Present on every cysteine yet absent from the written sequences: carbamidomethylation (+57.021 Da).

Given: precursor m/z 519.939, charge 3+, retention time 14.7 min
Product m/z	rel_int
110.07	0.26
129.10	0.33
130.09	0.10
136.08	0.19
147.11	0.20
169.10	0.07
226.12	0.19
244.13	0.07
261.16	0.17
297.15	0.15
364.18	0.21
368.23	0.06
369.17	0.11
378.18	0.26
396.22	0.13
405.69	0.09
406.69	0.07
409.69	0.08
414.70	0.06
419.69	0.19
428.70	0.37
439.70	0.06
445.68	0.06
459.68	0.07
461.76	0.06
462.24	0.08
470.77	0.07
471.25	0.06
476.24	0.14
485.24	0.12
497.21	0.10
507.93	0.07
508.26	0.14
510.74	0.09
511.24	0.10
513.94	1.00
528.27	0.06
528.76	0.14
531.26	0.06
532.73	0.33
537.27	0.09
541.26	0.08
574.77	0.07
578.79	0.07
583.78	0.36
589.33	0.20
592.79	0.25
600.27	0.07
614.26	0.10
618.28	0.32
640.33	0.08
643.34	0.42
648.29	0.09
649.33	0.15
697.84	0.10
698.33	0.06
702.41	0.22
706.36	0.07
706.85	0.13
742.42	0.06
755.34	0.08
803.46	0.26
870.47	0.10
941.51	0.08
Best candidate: RSGETSHTISQLNK
ID confidence: 0.99
Mods: none | Molecular formula: C63H108N22O24 | Share of listed intensity explained: 61% | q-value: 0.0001 | Order taken from the database: R1-T5
Peaks accounted for: 513.94 -> parent-H2O³⁺ | 428.70 -> b8²⁺ | 583.78 -> b11-H2O²⁺ | 129.10 -> y1-H2O | 618.28 -> b6 | 803.46 -> y7 | 378.18 -> b7²⁺ | 110.07 -> imm(H) | 592.79 -> b11²⁺ | 702.41 -> y6 | 147.11 -> y1 | 589.33 -> y5 | 419.69 -> b8-H2O²⁺ | 261.16 -> y2 | 649.33 -> b12²⁺ | 476.24 -> b9-H2O²⁺ | 528.76 -> b10²⁺ | 485.24 -> b9²⁺ | 369.17 -> b7-H2O²⁺ | 130.09 -> y1-NH3 | 697.84 -> b13-NH3²⁺ | 640.33 -> b12-H2O²⁺ | 755.34 -> b7 | 600.27 -> b6-H2O | 244.13 -> y2-NH3 | 470.77 -> y8²⁺ | 706.36 -> b13²⁺ | 698.33 -> b13-NH3²⁺ M+1 | 531.26 -> b5 | 461.76 -> y8-H2O²⁺

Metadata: Sample details: run type: standard; material: synthetic tryptic peptide pool. The mass spectrometer used was Orbitrap Fusion ETD, with HCD as the fragmentation method. Origin: chemical peptide synthesis.